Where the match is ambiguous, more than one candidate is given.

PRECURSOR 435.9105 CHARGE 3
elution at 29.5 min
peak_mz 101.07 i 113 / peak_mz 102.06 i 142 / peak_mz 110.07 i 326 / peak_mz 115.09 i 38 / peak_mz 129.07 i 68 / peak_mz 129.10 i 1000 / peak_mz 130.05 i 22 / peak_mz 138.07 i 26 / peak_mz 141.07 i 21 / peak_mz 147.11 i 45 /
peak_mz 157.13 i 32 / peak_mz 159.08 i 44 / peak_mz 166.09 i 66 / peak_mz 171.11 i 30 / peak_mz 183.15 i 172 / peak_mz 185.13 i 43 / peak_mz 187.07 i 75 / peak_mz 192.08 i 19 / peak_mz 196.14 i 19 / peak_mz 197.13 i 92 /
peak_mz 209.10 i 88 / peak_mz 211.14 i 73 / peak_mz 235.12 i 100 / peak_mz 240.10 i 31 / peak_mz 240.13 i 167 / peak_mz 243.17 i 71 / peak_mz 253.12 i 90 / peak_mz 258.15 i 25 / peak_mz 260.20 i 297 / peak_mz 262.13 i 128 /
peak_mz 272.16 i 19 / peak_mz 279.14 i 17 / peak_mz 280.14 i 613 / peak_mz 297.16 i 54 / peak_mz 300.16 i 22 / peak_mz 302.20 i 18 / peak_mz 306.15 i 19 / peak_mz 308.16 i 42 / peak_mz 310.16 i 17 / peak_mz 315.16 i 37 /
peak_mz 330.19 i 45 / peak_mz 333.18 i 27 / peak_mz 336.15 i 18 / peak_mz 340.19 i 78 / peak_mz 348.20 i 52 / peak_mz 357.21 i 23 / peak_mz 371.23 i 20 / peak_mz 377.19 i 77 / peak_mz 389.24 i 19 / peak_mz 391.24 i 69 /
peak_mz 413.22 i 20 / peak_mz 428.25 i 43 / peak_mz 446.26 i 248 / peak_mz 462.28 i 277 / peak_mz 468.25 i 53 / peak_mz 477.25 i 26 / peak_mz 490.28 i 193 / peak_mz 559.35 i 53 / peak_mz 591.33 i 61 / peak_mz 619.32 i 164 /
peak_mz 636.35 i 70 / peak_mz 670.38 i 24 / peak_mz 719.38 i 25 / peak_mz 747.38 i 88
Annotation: 260.20 y2 +KL; 389.24 y3 +E; 446.26 y4 +G; 559.35 y5 +I; 280.14 b3 +AAH; 377.19 b4 +P; 490.28 b5 +I; 619.32 b6 +E; 310.16 b6++; 747.38 b7 +Q; 243.17 y2-NH3; 371.23 y3-H2O; 428.25 y4-H2O; 670.38 y6-NH3; 262.13 b3-H2O; 115.09 a2; 462.28 a5; 591.33 a6; 719.38 a7; 297.16 GEK-H2O internal; 300.16 IGE internal; 315.16 GEK internal; 340.19 PIE internal; 348.20 HPI internal; 468.25 PIEQ internal; 477.25 HPIE internal; 102.06 E immonium; 110.07 H immonium
Best candidate: AAHPIEQIGEKL [high, 98%]
Mods: none
Monoisotopic mass: 1304.7089 Da
Precursor error: +0.6 ppm
Source protein: Ketol-acid reductoisomerase (NADP(+)) (ilvC, Q9HVA2)
Position in protein: 309-320
Peptide ends: one end was not made by the enzyme
Order not fixed by the main ion series: A1-H3, K11-L12

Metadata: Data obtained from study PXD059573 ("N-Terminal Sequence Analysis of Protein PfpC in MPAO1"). Organism: Pseudomonas aeruginosa PAO1. Recorded for this sample: strain: MPAO1; extract: in-gel protease digest. Digested with chymotrypsin. Acquisition was done on Q Exactive HF.